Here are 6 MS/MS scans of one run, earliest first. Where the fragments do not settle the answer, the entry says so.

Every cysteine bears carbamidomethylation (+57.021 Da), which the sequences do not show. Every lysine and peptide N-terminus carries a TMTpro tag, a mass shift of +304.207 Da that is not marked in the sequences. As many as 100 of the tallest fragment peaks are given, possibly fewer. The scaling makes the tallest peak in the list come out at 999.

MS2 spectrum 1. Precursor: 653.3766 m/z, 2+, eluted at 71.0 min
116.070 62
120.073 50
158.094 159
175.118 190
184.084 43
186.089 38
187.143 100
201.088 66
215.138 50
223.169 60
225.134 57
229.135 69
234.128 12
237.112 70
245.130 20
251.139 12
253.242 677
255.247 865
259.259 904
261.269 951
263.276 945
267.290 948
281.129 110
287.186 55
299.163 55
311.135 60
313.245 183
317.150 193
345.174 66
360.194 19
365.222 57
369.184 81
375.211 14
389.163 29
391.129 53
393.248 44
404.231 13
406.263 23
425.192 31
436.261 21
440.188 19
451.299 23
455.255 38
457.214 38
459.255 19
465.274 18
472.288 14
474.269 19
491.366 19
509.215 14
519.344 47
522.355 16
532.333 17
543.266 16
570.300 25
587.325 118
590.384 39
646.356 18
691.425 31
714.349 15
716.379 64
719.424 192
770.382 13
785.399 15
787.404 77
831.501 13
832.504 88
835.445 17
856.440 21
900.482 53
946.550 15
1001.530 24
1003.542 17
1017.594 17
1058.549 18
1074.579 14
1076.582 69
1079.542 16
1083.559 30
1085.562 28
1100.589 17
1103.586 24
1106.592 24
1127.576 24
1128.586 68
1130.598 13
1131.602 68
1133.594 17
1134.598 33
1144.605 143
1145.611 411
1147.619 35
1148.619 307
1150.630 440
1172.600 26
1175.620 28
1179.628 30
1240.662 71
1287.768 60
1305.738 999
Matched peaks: y1 175.118, y3 360.194, y5 587.325, y6 716.379, y7 787.404, y8 900.482, b1 406.263, b2 519.344, b3 590.384, b4 719.424, b5 832.504, b6 946.550, b7 1017.594, y1-NH3 158.094, y4-NH3 457.214, y5-NH3 570.300, y7-NH3 770.382, a4 691.425, prec 1305.738
Best hit: TLAEINANR - 90%

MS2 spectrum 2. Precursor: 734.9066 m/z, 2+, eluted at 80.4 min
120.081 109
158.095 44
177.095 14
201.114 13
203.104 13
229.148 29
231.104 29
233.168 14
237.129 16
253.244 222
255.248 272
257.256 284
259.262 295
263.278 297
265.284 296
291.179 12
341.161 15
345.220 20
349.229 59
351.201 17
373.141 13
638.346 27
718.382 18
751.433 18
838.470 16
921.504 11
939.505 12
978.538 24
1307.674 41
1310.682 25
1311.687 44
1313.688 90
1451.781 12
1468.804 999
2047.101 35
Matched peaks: y6 718.382, y8 978.538, b3 638.346, b4 751.433, b5 838.470, b6 939.505, y1-NH3 158.095, b6-H2O 921.504, prec 1468.804, immonium F 120.081
Best hit: GEFISTVQQR - 90%

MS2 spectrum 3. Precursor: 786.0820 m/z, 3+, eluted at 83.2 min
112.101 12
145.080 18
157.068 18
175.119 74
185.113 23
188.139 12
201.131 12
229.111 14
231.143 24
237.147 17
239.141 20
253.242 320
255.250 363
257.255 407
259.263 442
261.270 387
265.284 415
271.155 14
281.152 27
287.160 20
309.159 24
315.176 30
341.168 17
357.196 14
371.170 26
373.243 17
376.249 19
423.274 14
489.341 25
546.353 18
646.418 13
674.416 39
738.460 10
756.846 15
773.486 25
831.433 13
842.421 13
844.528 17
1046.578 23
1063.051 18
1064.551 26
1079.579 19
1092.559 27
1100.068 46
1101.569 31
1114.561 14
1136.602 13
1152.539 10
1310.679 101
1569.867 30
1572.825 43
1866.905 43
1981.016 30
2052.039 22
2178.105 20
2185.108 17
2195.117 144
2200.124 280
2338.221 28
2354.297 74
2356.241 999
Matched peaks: y1 175.119, y3 738.460, y6 1079.579, y7 1136.602, y9 1310.679, y16 1981.016, b1 376.249, b2 489.341, b3 546.353, b4 674.416, b5 773.486, b6 844.528, b8 1046.578, a4 646.418, prec 2356.241
Best hit: ALGQVASDSSGPEDMKR - 90%

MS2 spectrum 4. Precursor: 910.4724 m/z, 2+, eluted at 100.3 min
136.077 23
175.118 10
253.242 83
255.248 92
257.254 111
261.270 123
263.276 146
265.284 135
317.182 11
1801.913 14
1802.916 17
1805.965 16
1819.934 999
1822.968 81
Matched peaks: y1 175.118, prec 1819.934, immonium Y 136.077
Best hit: DSVMQQNLVYYR - 60%

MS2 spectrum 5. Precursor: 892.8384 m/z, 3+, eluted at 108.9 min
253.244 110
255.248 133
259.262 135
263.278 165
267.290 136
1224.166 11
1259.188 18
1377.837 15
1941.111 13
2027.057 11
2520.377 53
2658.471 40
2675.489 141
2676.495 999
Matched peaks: b7 1377.837, prec 2676.495
Best hit: ESDVPLKNEEFEVTK - 60% / ELGKM[+15.9949]MREQQQIEK - 10%

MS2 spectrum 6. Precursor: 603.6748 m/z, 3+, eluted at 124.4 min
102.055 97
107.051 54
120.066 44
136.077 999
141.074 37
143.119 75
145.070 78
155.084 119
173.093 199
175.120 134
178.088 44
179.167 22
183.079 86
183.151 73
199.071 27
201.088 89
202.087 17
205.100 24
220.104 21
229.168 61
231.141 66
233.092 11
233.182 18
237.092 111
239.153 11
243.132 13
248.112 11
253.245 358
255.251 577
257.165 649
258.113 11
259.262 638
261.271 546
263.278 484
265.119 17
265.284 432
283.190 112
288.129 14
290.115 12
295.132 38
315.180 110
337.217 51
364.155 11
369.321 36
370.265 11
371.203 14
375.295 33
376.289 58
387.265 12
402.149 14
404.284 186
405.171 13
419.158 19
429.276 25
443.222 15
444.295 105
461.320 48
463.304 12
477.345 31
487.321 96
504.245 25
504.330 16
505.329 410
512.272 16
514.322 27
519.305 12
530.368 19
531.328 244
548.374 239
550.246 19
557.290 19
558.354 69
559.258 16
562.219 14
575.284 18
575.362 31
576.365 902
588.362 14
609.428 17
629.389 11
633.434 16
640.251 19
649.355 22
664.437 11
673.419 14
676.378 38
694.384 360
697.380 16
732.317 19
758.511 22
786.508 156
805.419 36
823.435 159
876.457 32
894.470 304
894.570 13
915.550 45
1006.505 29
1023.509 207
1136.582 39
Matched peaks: y1 175.120, y3 387.265, y4 444.295, y5 531.328, y6 694.384, y7 823.435, y8 894.470, y9 1023.509, y10 1136.582, b1 404.284, b2 505.329, b3 576.365, b4 673.419, b5 786.508, b6 915.550, y2-NH3 257.165, y6-H2O 676.378, y7-H2O 805.419, y8-H2O 876.457, b2-H2O 487.321, b3-H2O 558.354, a1 376.289, a2 477.345, a3 548.374, a5 758.511, int TA 173.093, int EA 201.088, immonium E 102.055, immonium Y 136.077
Best hit: VTAPLEAEYSGLVR - 99%

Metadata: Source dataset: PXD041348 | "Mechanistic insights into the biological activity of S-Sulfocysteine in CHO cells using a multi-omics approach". Material from Cricetulus griseus was analysed. The proteins were cleaved with trypsin. The instrument in this experiment was timsTOF Pro.